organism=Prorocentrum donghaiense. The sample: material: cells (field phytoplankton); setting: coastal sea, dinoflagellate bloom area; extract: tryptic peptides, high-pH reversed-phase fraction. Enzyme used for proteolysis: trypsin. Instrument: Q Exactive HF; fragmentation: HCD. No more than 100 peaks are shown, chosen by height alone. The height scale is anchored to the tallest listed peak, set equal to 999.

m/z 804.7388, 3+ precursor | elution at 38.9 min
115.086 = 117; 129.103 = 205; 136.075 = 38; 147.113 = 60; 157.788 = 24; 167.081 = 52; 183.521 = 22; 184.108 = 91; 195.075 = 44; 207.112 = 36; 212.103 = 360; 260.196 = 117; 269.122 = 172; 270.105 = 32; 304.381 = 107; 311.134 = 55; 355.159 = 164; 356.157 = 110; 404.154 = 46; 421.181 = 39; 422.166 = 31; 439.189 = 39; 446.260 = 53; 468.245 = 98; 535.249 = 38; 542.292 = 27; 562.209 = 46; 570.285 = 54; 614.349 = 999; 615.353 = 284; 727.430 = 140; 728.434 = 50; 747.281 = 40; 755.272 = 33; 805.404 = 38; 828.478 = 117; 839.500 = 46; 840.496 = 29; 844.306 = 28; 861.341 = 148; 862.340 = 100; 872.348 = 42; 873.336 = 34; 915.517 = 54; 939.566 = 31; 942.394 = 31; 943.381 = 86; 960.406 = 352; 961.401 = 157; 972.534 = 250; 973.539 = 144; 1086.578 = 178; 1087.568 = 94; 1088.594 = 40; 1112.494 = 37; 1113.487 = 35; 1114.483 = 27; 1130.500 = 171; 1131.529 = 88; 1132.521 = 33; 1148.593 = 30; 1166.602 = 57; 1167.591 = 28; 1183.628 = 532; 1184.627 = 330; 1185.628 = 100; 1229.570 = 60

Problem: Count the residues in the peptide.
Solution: It contains 25 residues.

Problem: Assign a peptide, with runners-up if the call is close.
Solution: APGDYENGGVLGVPNGSTLPAGELK (0.99)

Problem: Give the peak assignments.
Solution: 147.113 (y1); 260.196 (y2); 446.260 (y4); 614.349 (y6); 727.430 (y7); 828.478 (y8); 915.517 (y9); 972.534 (y10); 1086.578 (y11); 1183.628 (y12); 747.281 (b7); 861.341 (b9); 960.406 (b10); 1130.500 (b12); 1229.570 (b13); 129.103 (y1-18); 1166.602 (y12-17); 844.306 (b9-17); 942.394 (b10-18); 943.381 (b10-17); 1112.494 (b12-18); 184.108 (internal PN-28); 212.103 (internal PN); 269.122 (internal PNG); 355.159 (internal PAGE); 356.157 (internal PNGS); 468.245 (internal PAGEL); 562.209 (internal PGDYE); 570.285 (internal PNGSTL); 136.075 (imm. Y); 615.353 (y6 M+1); 728.434 (y7 M+1); 862.340 (b9 M+1); 973.539 (y10 M+1); 1184.627 (y12 M+1); 1185.628 (y12 M+2)

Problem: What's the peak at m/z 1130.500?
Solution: It is b12 at m/z 1130.500: the first 12 residues (APGDYENGGVLG), charge 1+.

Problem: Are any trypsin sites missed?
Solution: None.

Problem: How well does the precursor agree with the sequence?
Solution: The m/z calculates to 804.7396, so the error is -1.0 ppm.